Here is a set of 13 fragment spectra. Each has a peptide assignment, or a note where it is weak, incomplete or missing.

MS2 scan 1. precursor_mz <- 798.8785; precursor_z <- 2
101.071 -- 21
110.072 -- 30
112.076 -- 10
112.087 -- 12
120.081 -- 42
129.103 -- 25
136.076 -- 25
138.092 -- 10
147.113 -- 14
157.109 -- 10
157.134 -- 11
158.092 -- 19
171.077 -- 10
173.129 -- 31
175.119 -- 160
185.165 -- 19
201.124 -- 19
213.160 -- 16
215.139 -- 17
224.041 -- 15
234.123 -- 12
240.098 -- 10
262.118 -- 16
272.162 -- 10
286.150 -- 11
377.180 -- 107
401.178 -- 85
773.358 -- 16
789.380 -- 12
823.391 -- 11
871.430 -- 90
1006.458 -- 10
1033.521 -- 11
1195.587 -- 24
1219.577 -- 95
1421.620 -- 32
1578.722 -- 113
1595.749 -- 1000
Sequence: REDMLQLFADSDR via the M+1 peak 0.99
Modified residues: none; Bond coverage: 6 of 12; Residues whose order the peaks leave open: R1-E2, M4-Q6, L7-F8, A9-D10, S11-D12
Peaks accounted for: 101.071 (immonium Q); 112.087 (immonium R-17); 120.081 (immonium F); 157.109 (y1-18); 158.092 (y1-17); 175.119 (y1); 286.150 (b2); 377.180 (y3); 401.178 (b3); 773.358 (b6); 789.380 (p-18(2+)); 823.391 (y7); 1033.521 (b8); 1195.587 (y10); 1219.577 (b10); 1421.620 (b12); 1595.749 (p)

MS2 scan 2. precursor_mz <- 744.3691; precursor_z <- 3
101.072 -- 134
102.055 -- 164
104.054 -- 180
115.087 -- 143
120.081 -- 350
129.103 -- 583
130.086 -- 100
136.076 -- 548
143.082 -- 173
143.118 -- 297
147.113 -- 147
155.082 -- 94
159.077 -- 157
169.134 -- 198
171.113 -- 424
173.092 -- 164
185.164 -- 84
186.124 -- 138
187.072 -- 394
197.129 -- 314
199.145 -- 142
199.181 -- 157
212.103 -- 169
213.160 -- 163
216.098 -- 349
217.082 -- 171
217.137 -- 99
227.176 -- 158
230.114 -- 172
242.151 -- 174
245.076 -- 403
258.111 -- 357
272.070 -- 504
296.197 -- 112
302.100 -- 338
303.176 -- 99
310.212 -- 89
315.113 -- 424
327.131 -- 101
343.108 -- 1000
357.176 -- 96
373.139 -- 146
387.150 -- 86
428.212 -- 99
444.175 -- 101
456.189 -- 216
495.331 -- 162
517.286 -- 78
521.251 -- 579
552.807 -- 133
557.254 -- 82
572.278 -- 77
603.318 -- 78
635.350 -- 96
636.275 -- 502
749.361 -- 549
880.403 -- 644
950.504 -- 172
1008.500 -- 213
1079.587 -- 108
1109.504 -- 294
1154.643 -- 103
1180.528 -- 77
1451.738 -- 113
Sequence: C[+71.0371]N[-17.0265]ALGKPVITATQMLDSMQR 0.40
Peaks accounted for: 101.072 (immonium Q); 104.054 (immonium M); 242.151 (int. ALG); 272.070 (b2); 303.176 (y2); 310.212 (int. PVI); 315.113 (a3); 343.108 (b3); 456.189 (b4); 517.286 (b10-18(2+)); 521.251 (y4); 552.807 (b11-18(2+)); 603.318 (b12-18(2+)); 636.275 (y5); 749.361 (y6); 880.403 (y7); 950.504 (b9); 1109.504 (y9); 1180.528 (y10)

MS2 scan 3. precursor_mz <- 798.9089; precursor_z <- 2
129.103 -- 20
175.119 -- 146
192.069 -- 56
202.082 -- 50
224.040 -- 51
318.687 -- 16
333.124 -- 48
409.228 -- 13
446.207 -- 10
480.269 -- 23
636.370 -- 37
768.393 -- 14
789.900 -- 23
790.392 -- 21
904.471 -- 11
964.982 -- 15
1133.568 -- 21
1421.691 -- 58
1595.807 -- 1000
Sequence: SNMITQGIDRAPHR via the M+1 peak 0.99
Modified residues: none; Bond coverage: 7 of 13; Residues whose order the peaks leave open: S1-N2, T5-D9, P12-H13
Peaks accounted for: 175.119 (y1); 202.082 (b2); 333.124 (b3); 409.228 (y3); 446.207 (b4); 480.269 (y4); 636.370 (y5); 789.900 (p-17(2+)); 904.471 (y8-17); 1421.691 (b13); 1595.807 (p)

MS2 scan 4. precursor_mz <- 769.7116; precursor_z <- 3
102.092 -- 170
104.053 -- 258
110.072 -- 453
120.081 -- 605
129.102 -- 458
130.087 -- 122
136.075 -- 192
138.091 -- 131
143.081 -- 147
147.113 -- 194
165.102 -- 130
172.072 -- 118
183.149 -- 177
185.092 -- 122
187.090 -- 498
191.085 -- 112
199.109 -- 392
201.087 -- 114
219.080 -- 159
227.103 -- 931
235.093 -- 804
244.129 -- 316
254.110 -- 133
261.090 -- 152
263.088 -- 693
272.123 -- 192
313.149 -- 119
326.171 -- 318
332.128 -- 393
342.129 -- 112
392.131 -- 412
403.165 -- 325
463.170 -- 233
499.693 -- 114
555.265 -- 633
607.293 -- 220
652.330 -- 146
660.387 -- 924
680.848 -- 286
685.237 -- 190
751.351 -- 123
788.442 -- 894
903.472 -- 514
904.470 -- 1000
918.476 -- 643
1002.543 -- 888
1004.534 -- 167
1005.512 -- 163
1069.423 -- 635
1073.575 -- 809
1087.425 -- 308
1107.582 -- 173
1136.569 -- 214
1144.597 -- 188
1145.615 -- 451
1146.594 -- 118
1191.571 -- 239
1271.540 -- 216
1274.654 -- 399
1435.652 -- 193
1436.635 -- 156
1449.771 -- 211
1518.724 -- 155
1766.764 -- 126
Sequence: NGTDSLVVAGTTGESPTLSTEE[+14.0157]K 0.20; or NGTDSLVVAGTTGESPTLSTE[+14.0157]EK 0.20
Peaks accounted for (first sequence): 129.102 (y1-18); 130.087 (y1-17); 147.113 (y1); 172.072 (b2); 607.293 (y5); 918.476 (y8); 1005.512 (y9); 1191.571 (y11)

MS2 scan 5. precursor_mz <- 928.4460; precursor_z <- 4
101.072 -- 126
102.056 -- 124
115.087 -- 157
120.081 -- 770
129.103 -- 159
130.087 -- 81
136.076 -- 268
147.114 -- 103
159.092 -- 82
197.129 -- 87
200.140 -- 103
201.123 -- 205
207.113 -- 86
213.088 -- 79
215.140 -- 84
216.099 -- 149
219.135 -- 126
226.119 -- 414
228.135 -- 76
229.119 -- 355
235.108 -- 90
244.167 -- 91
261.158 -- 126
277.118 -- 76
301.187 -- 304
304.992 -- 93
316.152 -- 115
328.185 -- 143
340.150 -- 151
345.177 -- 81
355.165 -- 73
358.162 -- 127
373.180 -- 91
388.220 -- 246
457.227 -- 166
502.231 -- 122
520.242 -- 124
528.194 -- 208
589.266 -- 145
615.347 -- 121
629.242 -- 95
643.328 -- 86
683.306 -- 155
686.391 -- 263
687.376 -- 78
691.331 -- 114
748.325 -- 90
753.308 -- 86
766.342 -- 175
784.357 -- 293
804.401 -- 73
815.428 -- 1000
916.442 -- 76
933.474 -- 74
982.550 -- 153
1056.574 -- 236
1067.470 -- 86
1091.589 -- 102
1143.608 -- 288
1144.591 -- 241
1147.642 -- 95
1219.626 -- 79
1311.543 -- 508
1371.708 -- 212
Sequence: SN[+0.9840]GLFYTPDAEDPQFTDVVEIDLSQIEANLSGPK 0.85
Modified residues: deamidation on N2; Bond coverage: 15 of 33; Residues whose order the peaks leave open: S1-F5, P8-A10, E11-D12, P13-I21, D22-L23, Q25-I26, N29-L30
Peaks accounted for: 101.072 (immonium Q); 102.056 (immonium E); 120.081 (immonium F); 129.103 (y1-18); 130.087 (y1-17); 136.076 (immonium Y); 147.114 (y1); 200.140 (int. NL-28); 201.123 (int. LS); 213.088 (int. PD); 216.099 (int. SQ); 226.119 (int. PQ); 228.135 (int. NL); 229.119 (int. VE); 244.167 (y2); 301.187 (y3); 316.152 (int. TDV); 340.150 (int. EID-18); 355.165 (b4-18); 358.162 (int. EID); 388.220 (y4); 457.227 (int. VEID); 502.231 (b5-18); 520.242 (b5); 528.194 (int. PDAED); 589.266 (int. PQFTD); 615.347 (y6); 683.306 (b6); 686.391 (y7); 766.342 (b7-18); 784.357 (b7); 815.428 (y8); 1056.574 (y10); 1067.470 (b10); 1143.608 (y11); 1311.543 (b12); 1371.708 (y13)

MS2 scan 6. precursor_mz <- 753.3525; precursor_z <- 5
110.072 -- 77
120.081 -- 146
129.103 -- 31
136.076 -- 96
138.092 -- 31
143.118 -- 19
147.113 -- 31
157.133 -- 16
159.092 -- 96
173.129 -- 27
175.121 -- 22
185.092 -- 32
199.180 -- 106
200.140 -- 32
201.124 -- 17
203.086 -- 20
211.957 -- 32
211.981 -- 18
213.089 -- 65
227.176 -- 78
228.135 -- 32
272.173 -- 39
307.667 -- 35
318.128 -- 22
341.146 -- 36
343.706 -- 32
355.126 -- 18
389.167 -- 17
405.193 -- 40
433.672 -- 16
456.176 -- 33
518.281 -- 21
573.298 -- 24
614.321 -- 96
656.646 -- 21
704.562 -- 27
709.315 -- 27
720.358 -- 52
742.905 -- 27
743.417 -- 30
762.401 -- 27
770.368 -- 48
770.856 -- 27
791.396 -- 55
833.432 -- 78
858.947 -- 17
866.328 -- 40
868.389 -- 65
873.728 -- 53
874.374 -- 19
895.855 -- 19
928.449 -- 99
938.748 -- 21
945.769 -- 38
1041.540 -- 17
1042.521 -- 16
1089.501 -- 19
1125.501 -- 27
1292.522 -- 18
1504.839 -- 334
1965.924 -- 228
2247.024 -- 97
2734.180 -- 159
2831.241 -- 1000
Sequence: unknown

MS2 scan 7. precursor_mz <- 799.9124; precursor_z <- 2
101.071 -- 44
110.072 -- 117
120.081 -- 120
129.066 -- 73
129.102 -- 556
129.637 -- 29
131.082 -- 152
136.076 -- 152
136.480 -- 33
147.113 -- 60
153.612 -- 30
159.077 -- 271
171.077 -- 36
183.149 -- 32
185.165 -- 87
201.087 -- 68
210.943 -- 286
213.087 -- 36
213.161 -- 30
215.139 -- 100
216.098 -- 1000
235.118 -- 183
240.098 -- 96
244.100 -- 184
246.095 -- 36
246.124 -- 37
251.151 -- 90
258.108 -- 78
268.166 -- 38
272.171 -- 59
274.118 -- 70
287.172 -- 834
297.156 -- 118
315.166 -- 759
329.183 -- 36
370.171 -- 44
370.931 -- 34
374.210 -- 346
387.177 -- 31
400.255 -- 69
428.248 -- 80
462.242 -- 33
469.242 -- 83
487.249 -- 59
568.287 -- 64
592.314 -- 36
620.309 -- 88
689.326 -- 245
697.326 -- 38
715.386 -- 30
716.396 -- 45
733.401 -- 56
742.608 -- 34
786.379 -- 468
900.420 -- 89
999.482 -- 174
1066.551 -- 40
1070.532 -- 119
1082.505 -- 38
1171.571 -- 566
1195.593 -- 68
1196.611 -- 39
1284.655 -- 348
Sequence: SAGVITAVNPHLGYEA 0.99
Modified residues: none; Bond coverage: 9 of 15; Residues whose order the peaks leave open: S1-A2, H11-A16
Peaks accounted for: 101.071 (int. AG-28); 110.072 (immonium H); 129.066 (int. AG); 131.082 (a2); 136.076 (immonium Y); 159.077 (b2); 185.165 (int. VI-28); 201.087 (y2-18); 213.161 (int. VI); 215.139 (int. IT); 216.098 (b3); 235.118 (int. PH); 251.151 (int. HL); 287.172 (a4); 297.156 (b4-18); 315.166 (b4); 400.255 (a5); 428.248 (b5); 568.287 (int. PHLGY); 689.326 (y6); 697.326 (int. PHLGYE); 786.379 (y7); 900.420 (y8); 999.482 (y9); 1070.532 (y10); 1171.571 (y11); 1284.655 (y12)

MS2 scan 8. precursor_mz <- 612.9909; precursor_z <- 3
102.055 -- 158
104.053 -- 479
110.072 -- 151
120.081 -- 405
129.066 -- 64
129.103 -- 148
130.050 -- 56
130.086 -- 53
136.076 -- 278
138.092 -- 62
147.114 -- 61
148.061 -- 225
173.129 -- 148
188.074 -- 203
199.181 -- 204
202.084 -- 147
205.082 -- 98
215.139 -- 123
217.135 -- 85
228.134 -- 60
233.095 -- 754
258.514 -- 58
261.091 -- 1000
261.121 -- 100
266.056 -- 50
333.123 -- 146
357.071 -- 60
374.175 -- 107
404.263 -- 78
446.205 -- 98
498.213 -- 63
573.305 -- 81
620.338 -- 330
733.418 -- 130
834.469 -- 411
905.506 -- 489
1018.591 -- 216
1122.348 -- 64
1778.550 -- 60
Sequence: MEILNSMLATLSESR[+14.0157]K 0.75; or MEILNSMLATLSE[+14.0157]SRK 0.10
Peaks accounted for (first sequence): 102.055 (immonium E); 104.053 (immonium M); 129.103 (y1-18); 130.086 (y1-17); 147.114 (y1); 202.084 (int. NS); 215.139 (int. TL); 228.134 (int. LN); 233.095 (a2); 261.091 (b2); 333.123 (int. NSM); 374.175 (b3); 404.263 (y3); 446.205 (int. LNSM); 620.338 (y5); 733.418 (y6); 834.469 (y7); 905.506 (y8); 1018.591 (y9)

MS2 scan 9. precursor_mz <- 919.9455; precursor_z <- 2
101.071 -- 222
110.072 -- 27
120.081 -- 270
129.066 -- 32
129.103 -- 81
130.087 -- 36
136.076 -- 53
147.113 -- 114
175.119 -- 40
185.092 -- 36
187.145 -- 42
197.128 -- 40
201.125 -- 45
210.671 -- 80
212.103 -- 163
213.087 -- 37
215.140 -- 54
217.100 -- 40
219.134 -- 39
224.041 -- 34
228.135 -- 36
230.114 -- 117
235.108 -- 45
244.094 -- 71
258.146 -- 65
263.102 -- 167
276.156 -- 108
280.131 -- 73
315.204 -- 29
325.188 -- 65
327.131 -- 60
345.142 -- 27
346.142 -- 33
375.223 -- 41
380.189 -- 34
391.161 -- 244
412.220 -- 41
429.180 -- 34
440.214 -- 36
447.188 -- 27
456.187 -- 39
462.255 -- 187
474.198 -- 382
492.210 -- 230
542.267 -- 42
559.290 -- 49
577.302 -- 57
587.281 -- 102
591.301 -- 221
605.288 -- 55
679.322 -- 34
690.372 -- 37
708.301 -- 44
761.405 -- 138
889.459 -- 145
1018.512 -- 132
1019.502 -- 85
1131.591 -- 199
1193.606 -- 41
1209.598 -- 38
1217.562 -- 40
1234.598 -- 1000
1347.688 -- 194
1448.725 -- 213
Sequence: FDQTICLEQAVESVEK 0.90
Peaks accounted for: 101.071 (immonium Q); 120.081 (immonium F); 129.103 (y1-18); 130.087 (y1-17); 147.113 (y1); 187.145 (int. TI-28); 197.128 (int. TI-18); 212.103 (int. QT-18); 215.140 (int. TI); 217.100 (int. IC); 230.114 (int. QT); 235.108 (a2); 244.094 (int. DQ); 258.146 (y2-18); 263.102 (b2); 276.156 (y2); 327.131 (int. DQT-18); 345.142 (int. DQT); 346.142 (int. CLE); 375.223 (y3); 391.161 (b3); 462.255 (y4); 474.198 (b4-18); 492.210 (b4); 577.302 (a5); 587.281 (b5-18); 591.301 (y5); 605.288 (b5); 690.372 (y6); 708.301 (b6); 761.405 (y7); 889.459 (y8); 1018.512 (y9); 1131.591 (y10); 1217.562 (y11-17); 1234.598 (y11); 1347.688 (y12); 1448.725 (y13)

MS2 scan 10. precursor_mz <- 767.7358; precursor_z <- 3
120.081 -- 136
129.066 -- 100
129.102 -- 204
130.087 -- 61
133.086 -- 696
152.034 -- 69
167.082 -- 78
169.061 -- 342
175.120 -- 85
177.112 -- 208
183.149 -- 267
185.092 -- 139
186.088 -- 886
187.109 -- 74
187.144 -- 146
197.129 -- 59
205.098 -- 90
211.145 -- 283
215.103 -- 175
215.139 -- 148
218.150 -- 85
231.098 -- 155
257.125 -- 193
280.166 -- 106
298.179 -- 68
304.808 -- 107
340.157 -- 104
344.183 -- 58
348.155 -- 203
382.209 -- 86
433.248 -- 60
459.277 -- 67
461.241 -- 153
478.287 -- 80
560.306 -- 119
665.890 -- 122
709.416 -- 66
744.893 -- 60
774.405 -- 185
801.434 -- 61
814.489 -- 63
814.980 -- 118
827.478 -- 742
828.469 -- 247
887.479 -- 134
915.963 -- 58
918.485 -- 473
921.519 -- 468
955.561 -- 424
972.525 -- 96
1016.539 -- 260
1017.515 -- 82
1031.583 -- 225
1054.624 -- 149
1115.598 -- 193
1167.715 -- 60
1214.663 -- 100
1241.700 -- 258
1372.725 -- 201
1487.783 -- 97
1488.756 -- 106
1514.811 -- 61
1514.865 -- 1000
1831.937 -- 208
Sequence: GQATITEIDGTVVEINE[+14.0157]VRDK 0.40; or GQATITEIDGTVVEINEVR[+14.0157]DK 0.25; or GQATITEIDGTVVEINEVRD[+14.0157]K 0.20
Peaks accounted for (first sequence): 129.102 (y1-18); 130.087 (y1-17); 169.061 (b2-17); 186.088 (b2); 257.125 (b3); 340.157 (b4-18); 774.405 (y6); 887.479 (y7); 915.963 (y16(2+)); 972.525 (y17(2+)); 1016.539 (y8); 1115.598 (y9); 1214.663 (y10); 1372.725 (y12); 1487.783 (y13)

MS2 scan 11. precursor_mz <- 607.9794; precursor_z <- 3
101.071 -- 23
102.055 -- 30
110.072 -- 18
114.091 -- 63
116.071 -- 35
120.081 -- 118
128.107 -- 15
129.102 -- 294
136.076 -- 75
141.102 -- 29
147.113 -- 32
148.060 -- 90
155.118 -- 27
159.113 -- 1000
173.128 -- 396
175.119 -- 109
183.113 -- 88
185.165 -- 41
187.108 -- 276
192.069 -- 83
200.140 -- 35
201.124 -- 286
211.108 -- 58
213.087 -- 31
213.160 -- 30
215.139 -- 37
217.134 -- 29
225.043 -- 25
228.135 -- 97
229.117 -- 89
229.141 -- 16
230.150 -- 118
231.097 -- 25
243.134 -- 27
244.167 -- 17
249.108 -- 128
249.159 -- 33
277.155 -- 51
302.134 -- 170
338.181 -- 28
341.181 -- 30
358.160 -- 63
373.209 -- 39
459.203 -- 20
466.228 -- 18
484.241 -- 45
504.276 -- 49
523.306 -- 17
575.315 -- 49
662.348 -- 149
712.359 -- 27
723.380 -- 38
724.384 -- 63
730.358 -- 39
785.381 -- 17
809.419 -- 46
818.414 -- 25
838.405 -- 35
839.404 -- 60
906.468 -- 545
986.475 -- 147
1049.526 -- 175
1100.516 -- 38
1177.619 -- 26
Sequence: SVDIETKE[+14.0157]PFSASIER 0.90
Modified residues: methylation on E8; Bond coverage: 10 of 15; Residues whose order the peaks leave open: S1-V2, I4-T6, S13-E15
Peaks accounted for: 102.055 (immonium E); 120.081 (immonium F); 159.113 (a2); 173.128 (int. SI-28); 175.119 (y1); 183.113 (int. SI-18); 187.108 (b2); 201.124 (int. SI); 213.087 (int. ET-18); 215.139 (int. IE-28); 229.117 (int. DI); 230.150 (int. TK); 231.097 (int. ET); 243.134 (int. IE); 302.134 (b3); 358.160 (int. DIE); 373.209 (int. TKE[+14.0157]); 504.276 (y4); 575.315 (y5); 662.348 (y6); 809.419 (y7); 818.414 (y14(2+)); 906.468 (y8); 1049.526 (y9); 1177.619 (y10)

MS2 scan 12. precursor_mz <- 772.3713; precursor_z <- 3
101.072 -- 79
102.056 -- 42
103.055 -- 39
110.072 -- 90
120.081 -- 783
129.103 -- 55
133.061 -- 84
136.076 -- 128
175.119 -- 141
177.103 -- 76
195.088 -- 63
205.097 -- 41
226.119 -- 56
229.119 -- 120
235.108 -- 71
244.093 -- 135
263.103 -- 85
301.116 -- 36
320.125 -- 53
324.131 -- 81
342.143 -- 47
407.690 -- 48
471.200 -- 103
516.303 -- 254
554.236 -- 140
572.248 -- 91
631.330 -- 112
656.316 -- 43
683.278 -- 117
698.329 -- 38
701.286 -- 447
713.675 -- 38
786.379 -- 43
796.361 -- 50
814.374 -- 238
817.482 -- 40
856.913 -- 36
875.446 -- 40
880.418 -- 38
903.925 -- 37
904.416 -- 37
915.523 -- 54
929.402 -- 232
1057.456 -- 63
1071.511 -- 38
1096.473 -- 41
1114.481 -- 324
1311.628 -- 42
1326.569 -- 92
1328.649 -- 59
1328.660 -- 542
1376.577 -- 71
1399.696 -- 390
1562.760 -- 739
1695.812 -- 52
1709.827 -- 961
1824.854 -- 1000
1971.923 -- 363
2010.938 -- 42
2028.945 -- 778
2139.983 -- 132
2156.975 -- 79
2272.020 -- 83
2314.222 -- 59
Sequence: unassigned

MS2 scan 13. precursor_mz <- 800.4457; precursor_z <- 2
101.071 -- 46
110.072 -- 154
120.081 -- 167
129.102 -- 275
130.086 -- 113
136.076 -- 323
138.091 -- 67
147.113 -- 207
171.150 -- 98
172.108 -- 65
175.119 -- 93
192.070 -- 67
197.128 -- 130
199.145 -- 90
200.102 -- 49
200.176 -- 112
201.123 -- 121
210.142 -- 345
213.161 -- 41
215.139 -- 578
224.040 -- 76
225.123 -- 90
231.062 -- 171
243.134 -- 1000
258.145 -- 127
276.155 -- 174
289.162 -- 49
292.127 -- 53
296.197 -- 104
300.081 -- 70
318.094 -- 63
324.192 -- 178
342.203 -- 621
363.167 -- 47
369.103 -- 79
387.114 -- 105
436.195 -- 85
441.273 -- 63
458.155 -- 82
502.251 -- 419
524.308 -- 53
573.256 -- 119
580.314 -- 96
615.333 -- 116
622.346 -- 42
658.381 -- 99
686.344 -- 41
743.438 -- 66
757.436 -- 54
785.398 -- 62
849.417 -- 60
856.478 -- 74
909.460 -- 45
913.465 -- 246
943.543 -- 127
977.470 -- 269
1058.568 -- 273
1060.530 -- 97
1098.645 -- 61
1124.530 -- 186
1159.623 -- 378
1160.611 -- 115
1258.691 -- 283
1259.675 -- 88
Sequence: ELVVTN[+0.9840]SIKLPEEK 0.99
Modified residues: deamidation on N6; Bond coverage: 10 of 13; Residues whose order the peaks leave open: E1-L2, S7-I8, P11-E12
Peaks accounted for: 129.102 (y1-18); 130.086 (y1-17); 147.113 (y1); 171.150 (int. VV-28); 199.145 (int. VV); 201.123 (int. VT); 213.161 (int. LV); 215.139 (a2); 225.123 (b2-18); 243.134 (b2); 258.145 (y2-18); 276.155 (y2); 324.192 (b3-18); 342.203 (b3); 441.273 (b4); 502.251 (y4); 524.308 (b5-18); 580.314 (y10(2+)); 615.333 (y5); 743.438 (y6); 943.543 (y8); 1058.568 (y9); 1098.645 (b10); 1159.623 (y10); 1258.691 (y11)

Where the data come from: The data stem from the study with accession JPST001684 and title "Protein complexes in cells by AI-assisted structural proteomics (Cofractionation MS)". The sample derives from Bacillus subtilis subsp. subtilis str. 168. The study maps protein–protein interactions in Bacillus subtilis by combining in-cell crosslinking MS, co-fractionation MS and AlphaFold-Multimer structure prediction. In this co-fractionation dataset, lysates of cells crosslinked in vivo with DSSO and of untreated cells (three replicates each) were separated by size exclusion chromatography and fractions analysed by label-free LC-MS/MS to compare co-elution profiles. The digesting enzyme was trypsin. The instrument was Q Exactive.